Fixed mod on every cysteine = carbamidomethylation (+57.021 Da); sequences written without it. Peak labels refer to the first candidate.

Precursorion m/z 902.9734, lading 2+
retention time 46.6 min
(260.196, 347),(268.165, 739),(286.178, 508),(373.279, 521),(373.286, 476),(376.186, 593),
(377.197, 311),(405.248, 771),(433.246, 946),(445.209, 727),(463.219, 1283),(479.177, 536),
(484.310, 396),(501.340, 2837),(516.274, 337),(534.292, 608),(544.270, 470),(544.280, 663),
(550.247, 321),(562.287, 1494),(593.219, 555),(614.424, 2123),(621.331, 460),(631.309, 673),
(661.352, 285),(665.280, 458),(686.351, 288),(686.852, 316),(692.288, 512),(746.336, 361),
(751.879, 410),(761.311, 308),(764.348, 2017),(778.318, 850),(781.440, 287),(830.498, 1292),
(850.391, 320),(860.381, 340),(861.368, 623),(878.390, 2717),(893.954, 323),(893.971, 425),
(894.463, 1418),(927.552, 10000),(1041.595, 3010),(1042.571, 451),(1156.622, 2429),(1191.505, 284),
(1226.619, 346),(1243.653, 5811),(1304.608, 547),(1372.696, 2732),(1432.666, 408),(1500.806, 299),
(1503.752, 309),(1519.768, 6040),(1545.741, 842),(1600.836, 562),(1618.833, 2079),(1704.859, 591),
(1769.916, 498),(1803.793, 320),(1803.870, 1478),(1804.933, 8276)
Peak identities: y2 = 260.20, y3 = 373.28, y4 = 501.34, y5 = 614.42, y7 = 830.50, y8 = 927.55, y9 = 1041.60, y10 = 1156.62, y11 = 1243.65, y12 = 1372.70, y12++ = 686.85, y13 = 1519.77, y14 = 1618.83, b3 = 286.18, b4 = 433.25, b5 = 562.29, b7 = 764.35, b8 = 878.39, b12 = 1304.61, b13 = 1432.67, b14 = 1545.74, y4-NH3 = 484.31, y11-NH3 = 1226.62, y13-NH3++ = 751.88, y14-H2O = 1600.84, b3-H2O = 268.17, b5-H2O = 544.28, b6-H2O = 631.31, b7-H2O = 746.34, b8-H2O = 860.38, b8-NH3 = 861.37, a4 = 405.25, a5 = 534.29, a8 = 850.39, precursor-H2O++ = 893.97, precursor-NH3++ = 894.46, precursor = 1804.93, internal VFE = 376.19, internal SVFE = 463.22, internal FESD = 479.18
Matches: {"VSVFESDNPSEIQLIK": "99%"}
Mods: none
Elemental formula: C80H129N19O28
Theoretical neutral mass: 1803.9254 Da
Intensity explained: 86%
Backbone bonds with an ion: 12 of 15
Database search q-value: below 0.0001
Protein: DUF2007 domain-containing protein (D1631_10635, A0A3M7LET1)
Location: 7-22
Precursor neutral mass: 1803.932 Da
Order not shown by the fragments: V1-S2, S10-E11, I15-K16

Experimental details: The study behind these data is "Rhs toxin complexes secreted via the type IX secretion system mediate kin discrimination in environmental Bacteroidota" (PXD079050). Sample source (organism): Chryseobacterium nematophagum. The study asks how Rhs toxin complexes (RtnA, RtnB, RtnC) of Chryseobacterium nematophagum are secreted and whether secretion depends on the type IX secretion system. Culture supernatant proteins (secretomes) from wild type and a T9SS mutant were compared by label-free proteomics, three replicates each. Sample details: material: culture supernatant (secreted proteins); time: overnight culture; extract: TCA precipitation. The protein sample was treated with trypsin for digestion. For these measurements the instrument was timsTOF HT.